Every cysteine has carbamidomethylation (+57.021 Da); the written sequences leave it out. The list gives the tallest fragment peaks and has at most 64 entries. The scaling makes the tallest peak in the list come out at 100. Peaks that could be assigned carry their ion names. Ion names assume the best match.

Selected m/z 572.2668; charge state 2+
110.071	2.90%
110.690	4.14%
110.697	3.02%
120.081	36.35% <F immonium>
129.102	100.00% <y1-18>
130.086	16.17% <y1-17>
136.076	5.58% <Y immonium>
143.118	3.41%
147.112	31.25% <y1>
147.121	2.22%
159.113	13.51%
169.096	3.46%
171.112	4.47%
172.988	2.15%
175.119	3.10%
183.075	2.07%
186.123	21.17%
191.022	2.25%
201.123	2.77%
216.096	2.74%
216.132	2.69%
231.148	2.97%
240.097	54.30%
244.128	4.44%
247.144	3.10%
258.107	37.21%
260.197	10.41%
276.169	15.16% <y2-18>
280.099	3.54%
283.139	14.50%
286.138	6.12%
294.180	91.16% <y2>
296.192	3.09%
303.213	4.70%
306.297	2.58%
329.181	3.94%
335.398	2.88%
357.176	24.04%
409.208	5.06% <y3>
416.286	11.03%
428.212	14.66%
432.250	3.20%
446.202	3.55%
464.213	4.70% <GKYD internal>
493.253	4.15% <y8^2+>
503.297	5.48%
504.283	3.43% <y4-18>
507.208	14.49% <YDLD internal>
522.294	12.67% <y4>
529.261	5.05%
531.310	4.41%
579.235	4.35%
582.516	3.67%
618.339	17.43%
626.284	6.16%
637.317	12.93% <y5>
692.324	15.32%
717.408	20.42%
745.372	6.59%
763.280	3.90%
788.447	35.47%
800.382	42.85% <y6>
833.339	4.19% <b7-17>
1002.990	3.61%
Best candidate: [Carbamyl]-N[Deamidated]GKYDLDFK (99%)
Mods: carbamylation on the N-terminus and deamidation on N1; Elemental formula: C51H74N12O18; Calculated mass: 1142.5244 Da; Bonds covered: 7 of 8; Source protein: Beta-enolase (ENO3, P13929); Position in protein: 254-262; Species: Homo sapiens; Residues whose order the peaks leave open: G2-K3

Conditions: The sample material stems from Homo sapiens. Enzyme: trypsin. Fragmentation: HCD.